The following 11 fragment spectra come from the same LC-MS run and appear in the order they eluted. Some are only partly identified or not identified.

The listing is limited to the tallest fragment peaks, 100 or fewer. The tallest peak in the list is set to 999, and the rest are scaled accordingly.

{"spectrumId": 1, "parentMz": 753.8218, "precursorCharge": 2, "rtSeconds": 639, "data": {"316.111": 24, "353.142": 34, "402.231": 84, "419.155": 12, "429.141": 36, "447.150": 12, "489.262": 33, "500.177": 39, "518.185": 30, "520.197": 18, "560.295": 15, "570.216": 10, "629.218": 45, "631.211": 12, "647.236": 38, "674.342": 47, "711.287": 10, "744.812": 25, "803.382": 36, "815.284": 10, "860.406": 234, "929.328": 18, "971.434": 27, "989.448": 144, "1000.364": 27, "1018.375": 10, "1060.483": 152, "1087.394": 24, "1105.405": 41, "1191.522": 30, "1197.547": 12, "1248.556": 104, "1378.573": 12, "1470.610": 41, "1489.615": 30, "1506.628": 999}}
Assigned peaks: 1506.628 = p; 860.406 = y9; 1060.483 = y11; 989.448 = y10; 1248.556 = y13; 402.231 = y4; 674.342 = y7; 629.218 = b6-H2O; 1105.405 = b11; 500.177 = b5-H2O; 647.236 = b6; 429.141 = b4-H2O; 803.382 = y8; 489.262 = y5; 518.185 = b5; 1191.522 = y12; 971.434 = y10-H2O; 1000.364 = b10-H2O; 744.812 = p-H2O^2+; 1087.394 = b11-H2O; 316.111 = b3; 929.328 = b9-H2O; 560.295 = y6; 419.155 = a4; 447.150 = b4; 815.284 = b8-H2O; 1018.375 = b10
First choice: EEGMAEGENASPTGK - near certain
Precursor error: -0.9 ppm
Explained intensity: 93%
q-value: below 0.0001
Observed mass: 1505.629 Da

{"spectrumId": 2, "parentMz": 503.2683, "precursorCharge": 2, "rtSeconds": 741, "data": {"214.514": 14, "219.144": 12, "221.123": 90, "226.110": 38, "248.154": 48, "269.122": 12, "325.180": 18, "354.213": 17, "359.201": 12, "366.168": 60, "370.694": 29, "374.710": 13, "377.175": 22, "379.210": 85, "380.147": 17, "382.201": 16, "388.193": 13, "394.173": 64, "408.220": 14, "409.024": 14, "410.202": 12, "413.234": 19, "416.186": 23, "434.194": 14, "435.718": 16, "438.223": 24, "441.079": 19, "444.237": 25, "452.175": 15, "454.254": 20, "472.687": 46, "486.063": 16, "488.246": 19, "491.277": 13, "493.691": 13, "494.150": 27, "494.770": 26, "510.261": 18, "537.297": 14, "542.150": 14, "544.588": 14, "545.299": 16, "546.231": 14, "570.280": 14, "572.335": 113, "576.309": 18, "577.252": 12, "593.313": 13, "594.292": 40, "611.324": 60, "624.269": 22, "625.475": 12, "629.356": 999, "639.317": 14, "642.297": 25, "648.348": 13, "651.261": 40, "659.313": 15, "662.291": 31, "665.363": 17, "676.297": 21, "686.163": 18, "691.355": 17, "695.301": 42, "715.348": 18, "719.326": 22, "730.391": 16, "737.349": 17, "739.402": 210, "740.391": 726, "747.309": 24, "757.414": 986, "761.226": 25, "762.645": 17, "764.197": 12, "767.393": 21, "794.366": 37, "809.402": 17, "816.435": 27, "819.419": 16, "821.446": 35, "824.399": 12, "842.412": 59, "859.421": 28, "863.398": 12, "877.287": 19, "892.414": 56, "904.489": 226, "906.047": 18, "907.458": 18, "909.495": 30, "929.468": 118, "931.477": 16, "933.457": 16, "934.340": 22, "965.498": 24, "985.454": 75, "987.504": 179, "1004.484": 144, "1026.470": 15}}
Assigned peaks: 629.356 = y6; 757.414 = y7; 740.391 = y7-NH3; 904.489 = y8; 739.402 = y7-H2O; 572.335 = y5; 221.123 = a2; 379.210 = y7^2+; 370.694 = y7-NH3^2+; 859.421 = b8; 416.186 = b4-H2O; 377.175 = b3; 659.313 = b6; 434.194 = b4
First choice: TFQGPQVTK - near certain
Precursor error: -7.0 ppm
Explained intensity: 60%
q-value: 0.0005
Observed mass: 1004.522 Da

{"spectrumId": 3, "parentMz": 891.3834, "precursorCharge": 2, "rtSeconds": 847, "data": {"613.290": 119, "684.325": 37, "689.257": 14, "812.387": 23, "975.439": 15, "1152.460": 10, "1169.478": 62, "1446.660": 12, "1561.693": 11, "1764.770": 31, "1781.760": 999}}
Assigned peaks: 1781.760 = p; 613.290 = y5; 1169.478 = b11; 684.325 = y6; 812.387 = y7; 975.439 = y8; 689.257 = b7-NH3; 1446.660 = y13; 1561.693 = y14; 1152.460 = b11-NH3
First choice: GYDAGQNTYQAPPEDR - very likely
Precursor error: -7.3 ppm
Explained intensity: 98%
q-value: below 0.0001
Observed mass: 1780.752 Da

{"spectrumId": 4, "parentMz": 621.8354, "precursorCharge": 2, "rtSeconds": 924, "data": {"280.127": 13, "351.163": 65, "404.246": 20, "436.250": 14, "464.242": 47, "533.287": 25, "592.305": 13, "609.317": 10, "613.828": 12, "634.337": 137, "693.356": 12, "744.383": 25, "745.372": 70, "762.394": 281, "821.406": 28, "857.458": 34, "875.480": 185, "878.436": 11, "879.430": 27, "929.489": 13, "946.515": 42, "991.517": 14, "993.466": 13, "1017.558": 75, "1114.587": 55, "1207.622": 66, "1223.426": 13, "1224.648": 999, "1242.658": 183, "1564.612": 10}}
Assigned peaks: 762.394 = y7; 875.480 = y8; 1242.658 = p; 634.337 = y6; 1017.558 = y10; 745.372 = y7-NH3; 351.163 = b4-NH3; 464.242 = b5-NH3; 946.515 = y9; 857.458 = y8-H2O; 821.406 = b8-H2O; 744.383 = y7-H2O; 533.287 = y5; 404.246 = y4; 991.517 = b10-H2O; 929.489 = y9-NH3; 280.127 = b3-NH3; 592.305 = b6-NH3; 693.356 = b7-NH3; 878.436 = b9-H2O
First choice: QPAALQTEGLSK - near certain
Precursor error: -4.3 ppm
Explained intensity: 52%
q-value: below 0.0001
Observed mass: 1241.656 Da

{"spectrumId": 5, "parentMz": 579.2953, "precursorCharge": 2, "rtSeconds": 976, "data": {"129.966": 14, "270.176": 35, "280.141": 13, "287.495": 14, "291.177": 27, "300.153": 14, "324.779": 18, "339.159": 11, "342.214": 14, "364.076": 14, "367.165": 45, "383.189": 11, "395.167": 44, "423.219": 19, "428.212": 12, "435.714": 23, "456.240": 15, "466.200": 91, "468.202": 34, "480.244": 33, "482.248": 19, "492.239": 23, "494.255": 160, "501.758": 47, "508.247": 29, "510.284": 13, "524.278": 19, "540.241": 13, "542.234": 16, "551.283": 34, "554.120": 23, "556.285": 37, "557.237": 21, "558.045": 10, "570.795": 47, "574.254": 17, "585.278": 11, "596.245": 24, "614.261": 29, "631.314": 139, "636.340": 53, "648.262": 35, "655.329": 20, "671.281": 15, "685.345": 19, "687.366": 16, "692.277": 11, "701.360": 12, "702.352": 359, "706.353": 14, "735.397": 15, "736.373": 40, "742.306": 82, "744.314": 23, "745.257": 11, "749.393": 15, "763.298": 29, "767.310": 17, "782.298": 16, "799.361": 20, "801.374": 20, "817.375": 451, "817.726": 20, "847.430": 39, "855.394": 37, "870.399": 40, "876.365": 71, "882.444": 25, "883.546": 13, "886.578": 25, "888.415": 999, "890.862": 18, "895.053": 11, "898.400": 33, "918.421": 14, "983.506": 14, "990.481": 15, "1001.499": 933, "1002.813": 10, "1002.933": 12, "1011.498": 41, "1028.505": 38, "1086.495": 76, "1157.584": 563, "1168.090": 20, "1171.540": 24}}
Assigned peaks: 888.415 = y8; 1001.499 = y9; 1157.584 = p; 817.375 = y7; 702.352 = y6; 494.255 = y4; 631.314 = y5; 395.167 = internal ADAH; 870.399 = y8-H2O; 270.176 = b3; 882.444 = b9; 492.239 = y9-H2O^2+; 799.361 = y7-H2O; 423.219 = y3; 456.240 = b5; 300.153 = internal IAD
First choice: GVIADAHAFEK - near certain
Precursor error: -10.0 ppm
Explained intensity: 68%
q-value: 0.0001
Observed mass: 1156.576 Da

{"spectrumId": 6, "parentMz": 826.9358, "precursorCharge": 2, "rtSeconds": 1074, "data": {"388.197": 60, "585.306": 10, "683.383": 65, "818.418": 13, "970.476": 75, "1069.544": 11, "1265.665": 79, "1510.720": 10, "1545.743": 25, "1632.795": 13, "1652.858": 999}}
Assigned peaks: 1652.858 = p; 1265.665 = y12; 970.476 = y9; 683.383 = b6; 388.197 = b3; 818.418 = p-NH3^2+; 1069.544 = y10
First choice: C(cam)KVPVVPGTENPVEK - toss-up
Observed mass: 1651.857 Da

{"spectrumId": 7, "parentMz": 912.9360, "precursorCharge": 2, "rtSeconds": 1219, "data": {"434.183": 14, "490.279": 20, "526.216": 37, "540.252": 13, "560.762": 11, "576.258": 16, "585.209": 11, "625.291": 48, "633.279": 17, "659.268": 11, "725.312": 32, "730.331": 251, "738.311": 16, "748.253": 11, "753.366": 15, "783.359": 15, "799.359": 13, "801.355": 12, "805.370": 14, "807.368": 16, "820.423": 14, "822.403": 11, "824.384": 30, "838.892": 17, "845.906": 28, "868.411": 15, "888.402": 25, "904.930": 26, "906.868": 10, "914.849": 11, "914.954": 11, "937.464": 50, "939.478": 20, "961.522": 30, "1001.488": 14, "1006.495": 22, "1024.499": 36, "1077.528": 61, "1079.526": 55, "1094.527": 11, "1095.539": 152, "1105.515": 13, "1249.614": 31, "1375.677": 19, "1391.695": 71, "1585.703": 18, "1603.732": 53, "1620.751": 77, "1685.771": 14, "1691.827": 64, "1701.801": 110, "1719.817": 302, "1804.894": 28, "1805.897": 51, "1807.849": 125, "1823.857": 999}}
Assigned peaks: 1719.817 = b18; 730.331 = y8; 1095.539 = b11; 1701.801 = b18-H2O; 1620.751 = b17; 1391.695 = b15; 1691.827 = a18; 1077.528 = b11-H2O; 1603.732 = b17-NH3; 937.464 = b9; 1024.499 = b10; 725.312 = b7; 1249.614 = b13; 824.384 = b8; 888.402 = y10; 1006.495 = b10-H2O; 633.279 = y7; 576.258 = y6; 783.359 = y9-H2O; 753.366 = b16^2+; 434.183 = y4; 1001.488 = y11
First choice: LNGSSEHVLSAPGAANDVS - near certain
Precursor error: -4.1 ppm
Explained intensity: 45%
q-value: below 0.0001
Observed mass: 1823.857 Da

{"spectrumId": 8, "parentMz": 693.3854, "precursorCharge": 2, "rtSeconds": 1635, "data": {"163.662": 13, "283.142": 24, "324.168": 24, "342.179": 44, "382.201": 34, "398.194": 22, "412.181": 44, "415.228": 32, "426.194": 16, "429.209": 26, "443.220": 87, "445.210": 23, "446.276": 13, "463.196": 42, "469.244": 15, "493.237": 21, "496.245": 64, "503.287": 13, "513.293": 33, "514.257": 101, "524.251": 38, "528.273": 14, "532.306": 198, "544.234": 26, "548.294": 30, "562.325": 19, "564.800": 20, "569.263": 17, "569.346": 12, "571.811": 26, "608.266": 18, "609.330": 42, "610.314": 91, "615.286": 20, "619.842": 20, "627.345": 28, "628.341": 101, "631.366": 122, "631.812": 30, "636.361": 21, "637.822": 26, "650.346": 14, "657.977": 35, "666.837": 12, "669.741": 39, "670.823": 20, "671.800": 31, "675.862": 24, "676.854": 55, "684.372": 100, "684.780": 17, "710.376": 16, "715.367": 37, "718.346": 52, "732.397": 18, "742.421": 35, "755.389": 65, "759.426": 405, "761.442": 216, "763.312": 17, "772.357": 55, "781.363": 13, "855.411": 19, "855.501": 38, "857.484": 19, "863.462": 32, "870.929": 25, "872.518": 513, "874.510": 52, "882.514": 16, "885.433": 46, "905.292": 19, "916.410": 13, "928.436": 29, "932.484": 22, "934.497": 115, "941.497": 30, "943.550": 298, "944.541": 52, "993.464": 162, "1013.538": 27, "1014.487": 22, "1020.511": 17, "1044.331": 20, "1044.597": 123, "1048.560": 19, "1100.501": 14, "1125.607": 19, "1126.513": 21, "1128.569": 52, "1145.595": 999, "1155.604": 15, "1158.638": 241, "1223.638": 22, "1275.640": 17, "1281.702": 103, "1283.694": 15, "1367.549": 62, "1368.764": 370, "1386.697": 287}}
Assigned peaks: 872.518 = y8; 759.426 = y7; 943.550 = y9; 1158.638 = y11; 532.306 = y5; 1044.597 = y10; 631.366 = y6; 514.257 = b5; 684.372 = p-H2O^2+; 610.314 = b6-NH3; 443.220 = b4; 755.389 = b7; 496.245 = b5-H2O; 342.179 = b3; 609.330 = b6-H2O; 855.501 = y8-NH3; 415.228 = a4; 941.497 = b9; 627.345 = b6; 429.209 = internal QVSN; 324.168 = b3-H2O; 636.361 = y12^2+; 426.194 = b4-NH3
First choice: NLNTAIQVSNALK - near certain
Precursor error: -8.1 ppm
Explained intensity: 40%
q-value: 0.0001
Observed mass: 1384.756 Da
Apparently also in the isolation window: LEPNAVNFEINK [z=2] - 650.346 = y5; 885.433 = b8; 934.497 = y8; 1014.487 = b9

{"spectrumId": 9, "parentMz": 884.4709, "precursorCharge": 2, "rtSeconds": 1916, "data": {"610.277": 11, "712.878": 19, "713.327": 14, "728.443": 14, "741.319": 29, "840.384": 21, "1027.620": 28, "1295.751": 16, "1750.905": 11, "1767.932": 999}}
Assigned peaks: 1767.932 = p; 741.319 = b6; 1027.620 = y9; 840.384 = b7; 712.878 = y12^2+; 713.327 = a6; 728.443 = y6; 610.277 = b5
First choice: TLEEHMVSIVVQQVR - very likely
Precursor error: -4.3 ppm
Explained intensity: 98%
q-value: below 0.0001
Observed mass: 1766.927 Da

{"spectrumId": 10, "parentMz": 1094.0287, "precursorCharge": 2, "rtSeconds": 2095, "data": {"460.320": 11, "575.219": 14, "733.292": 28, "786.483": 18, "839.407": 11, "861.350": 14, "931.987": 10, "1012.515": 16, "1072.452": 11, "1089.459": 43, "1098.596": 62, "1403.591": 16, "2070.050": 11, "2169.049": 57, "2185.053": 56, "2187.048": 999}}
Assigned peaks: 2187.048 = p; 1098.596 = y10; 1089.459 = b11; 733.292 = b8; 861.350 = b9
First choice: STAEDATGQDLPDTPDLSILK - toss-up
Observed mass: 2186.043 Da

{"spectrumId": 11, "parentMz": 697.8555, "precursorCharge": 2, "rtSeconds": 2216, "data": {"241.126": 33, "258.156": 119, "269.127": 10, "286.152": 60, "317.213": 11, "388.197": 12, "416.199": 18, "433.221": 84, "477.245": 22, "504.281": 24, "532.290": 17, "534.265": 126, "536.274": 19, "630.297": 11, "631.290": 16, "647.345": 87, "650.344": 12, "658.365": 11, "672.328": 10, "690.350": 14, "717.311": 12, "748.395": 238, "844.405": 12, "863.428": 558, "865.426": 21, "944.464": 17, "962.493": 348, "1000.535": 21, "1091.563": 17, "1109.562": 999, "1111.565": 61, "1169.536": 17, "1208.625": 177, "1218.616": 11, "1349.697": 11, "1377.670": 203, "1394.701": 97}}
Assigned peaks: 1109.562 = y10; 863.428 = y8; 962.493 = y9; 748.395 = y7; 1208.625 = y11; 534.265 = y5; 258.156 = a2; 1394.701 = p; 647.345 = y6; 433.221 = b3; 286.152 = b2; 477.245 = y4; 1091.563 = y10-H2O; 944.464 = y9-H2O; 532.290 = b4; 317.213 = y3
First choice: WVFVDTLGC(cam)GLK - near certain
Precursor error: -7.1 ppm
Explained intensity: 84%
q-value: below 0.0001
Observed mass: 1393.696 Da

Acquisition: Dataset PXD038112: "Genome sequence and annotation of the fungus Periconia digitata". Sample: Periconia digitata. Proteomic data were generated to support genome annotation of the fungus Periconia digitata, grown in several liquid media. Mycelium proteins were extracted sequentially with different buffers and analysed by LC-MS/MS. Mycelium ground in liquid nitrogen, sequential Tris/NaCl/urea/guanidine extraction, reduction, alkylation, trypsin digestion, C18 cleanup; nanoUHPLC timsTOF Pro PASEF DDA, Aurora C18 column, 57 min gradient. The sample: strain: Y3 (CNCM I-4278); material: mycelium. enzyme=trypsin. Which instrument? timsTOF Pro.